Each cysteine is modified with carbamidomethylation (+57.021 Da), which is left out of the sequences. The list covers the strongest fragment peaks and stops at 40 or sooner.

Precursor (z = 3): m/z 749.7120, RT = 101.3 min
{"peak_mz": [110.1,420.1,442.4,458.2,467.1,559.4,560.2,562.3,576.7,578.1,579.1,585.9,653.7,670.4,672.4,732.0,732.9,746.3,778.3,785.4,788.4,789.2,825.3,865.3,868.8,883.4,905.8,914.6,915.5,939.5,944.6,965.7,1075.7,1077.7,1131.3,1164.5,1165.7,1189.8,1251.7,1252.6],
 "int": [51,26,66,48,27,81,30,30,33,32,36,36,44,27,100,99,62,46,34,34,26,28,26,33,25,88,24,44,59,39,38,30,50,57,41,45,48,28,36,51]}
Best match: PGFQQTSHLSSYEIITPWR (confidence 0.99)
Modified residues: none | Monoisotopic mass: 2246.1120 Da | Bonds covered: 11 of 18 | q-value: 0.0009 | Protein: Disintegrin and metalloproteinase domain-containing protein 9 (ADAM9, Q13443) | Protein positions: 32-50
Peak labels: Imm-H = 110.1, b8++ = 442.4, y3+ = 458.2, y4+ = 559.4, y4+ iso1 = 560.2, b11++ = 585.9, y5+ = 672.4, b13++ = 732.0, b7+ = 746.3, y6+ = 785.4, b14++ = 788.4, b8+ = 883.4, y7+ = 914.6, y18++ = 1075.7, y8+ = 1077.7, y9+ = 1164.5, y10+ = 1251.7

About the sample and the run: The specimen is from Homo sapiens. Digestion enzyme: trypsin. Fragmentation: HCD; instrument: Orbitrap Eclipse. Fragment m/z values are accurate only to about 0.5.